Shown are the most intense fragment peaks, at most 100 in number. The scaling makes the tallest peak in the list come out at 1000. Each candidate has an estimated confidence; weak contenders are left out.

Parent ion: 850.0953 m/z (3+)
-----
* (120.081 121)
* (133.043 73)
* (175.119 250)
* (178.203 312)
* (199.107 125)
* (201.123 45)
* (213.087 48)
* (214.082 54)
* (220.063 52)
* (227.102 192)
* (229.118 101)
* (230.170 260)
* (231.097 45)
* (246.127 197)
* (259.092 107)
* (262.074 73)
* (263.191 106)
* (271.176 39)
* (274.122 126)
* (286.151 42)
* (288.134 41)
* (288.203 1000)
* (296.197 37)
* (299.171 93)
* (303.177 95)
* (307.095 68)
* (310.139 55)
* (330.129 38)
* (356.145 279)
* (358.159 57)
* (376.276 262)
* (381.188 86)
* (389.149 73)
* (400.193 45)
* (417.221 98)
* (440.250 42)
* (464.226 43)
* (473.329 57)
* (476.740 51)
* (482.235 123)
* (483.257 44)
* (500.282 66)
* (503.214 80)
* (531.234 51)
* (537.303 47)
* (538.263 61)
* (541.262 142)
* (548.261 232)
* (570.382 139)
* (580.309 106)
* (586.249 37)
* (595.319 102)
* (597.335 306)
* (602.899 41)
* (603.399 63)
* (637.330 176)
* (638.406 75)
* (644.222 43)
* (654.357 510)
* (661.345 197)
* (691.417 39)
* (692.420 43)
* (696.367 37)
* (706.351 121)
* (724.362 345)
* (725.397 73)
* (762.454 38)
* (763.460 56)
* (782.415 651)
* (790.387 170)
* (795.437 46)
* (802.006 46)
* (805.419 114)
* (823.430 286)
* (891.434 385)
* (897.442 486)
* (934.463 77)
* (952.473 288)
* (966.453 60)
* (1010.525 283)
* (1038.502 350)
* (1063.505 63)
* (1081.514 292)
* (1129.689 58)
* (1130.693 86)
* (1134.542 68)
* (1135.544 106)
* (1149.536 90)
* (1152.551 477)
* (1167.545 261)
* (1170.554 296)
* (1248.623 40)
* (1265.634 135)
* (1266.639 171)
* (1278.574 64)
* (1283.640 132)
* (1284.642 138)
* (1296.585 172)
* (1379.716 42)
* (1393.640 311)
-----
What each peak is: 288.20: y2, 782.42: y8, 654.36: y6, 897.44: y9, 1152.55: b11, 724.36: b7, 597.34: y5, 1170.55: y11, 1081.51: b10, 952.47: b9, 823.43: b8, 1010.53: y10, 175.12: y1, 246.13: int LC(cam)-CO, 637.33: y6-NH3, 1266.64: b12 isotope, 790.39: y15-NH3++, 541.26: b10++, 1284.64: y12 isotope, 1265.63: b12, 1283.64: y12, 274.12: int LC(cam), 482.24: b5, 706.35: b7-H2O, 805.42: b8-H2O, 259.09: int EE, 580.31: y5-NH3, 595.32: b6, 229.12: int EV, 299.17: y5++, 381.19: b4, 934.46: b9-H2O, 389.15: int C(cam)LD, 133.04: imm C(cam), 725.40: y7, 1134.54: b11-H2O, 500.28: y4, 1063.51: b10-H2O, 358.16: int EVE, 310.14: int PPD, 476.74: b9++, 213.09: int PD, 795.44: a8, 231.10: int EE-CO, 201.12: int EV-CO, 483.26: y4-NH3, 464.23: b5-H2O, 271.18: y2-NH3, 330.13: int EEA, 696.37: a7
Leading candidate: SVGHTLEVEEALLC(cam)LDGAGPPDLR, very strong, 99%
PTMs: carbamidomethylation on C14
Chemical formula: C109H178N30O38S
Precursor error: +0.1 ppm
Source protein: Thymidine phosphorylase (Tymp, Q99N42)
Neutral mass: 2547.264 Da

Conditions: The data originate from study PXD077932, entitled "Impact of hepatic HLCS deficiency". Sample from Mus musculus. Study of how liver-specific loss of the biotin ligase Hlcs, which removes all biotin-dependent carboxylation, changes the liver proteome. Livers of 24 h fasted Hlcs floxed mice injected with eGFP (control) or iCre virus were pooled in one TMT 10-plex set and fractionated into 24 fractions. Recorded for this sample: run type: fraction series; material: liver; genotype: Hlcs floxed; time: 24 h fasted; tmt mix: eGFP-injected control and iCre-injected Hlcs liver knockout; fraction: 24. The digest was prepared with trypsin. The instrument in this experiment was Orbitrap Fusion Lumos; ions were fragmented by HCD.